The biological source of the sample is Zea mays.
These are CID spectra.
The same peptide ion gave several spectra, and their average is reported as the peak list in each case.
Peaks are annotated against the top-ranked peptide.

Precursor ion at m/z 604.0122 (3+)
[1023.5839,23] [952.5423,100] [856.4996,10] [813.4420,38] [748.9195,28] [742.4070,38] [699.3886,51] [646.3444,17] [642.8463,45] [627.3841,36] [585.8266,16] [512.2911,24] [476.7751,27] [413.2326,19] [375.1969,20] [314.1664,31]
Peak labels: {"627.38": "y5", "742.41": "y6 +N[+0.9840]", "952.54": "y8 +PL", "476.78": "y8++", "1023.58": "y9 +A", "512.29": "y9++", "585.83": "y10++ +F", "642.85": "y11++ +N", "699.39": "y12++ +L", "748.92": "y13++ +V", "813.44": "y14++ +E", "314.17": "b3 +ALE", "413.23": "b4 +V", "375.20": "internal-LNF"}
Interpretation: ALEVLNFAPLN[+0.9840]NKPIR
Conf.: high, 95%
Mods: deamidation on N11
Elemental formula: C83H136N22O23
Intensity explained: 95%
Bond coverage: 9 of 15
Order not shown by the fragments: A1-L2, P9-L10, N12-R16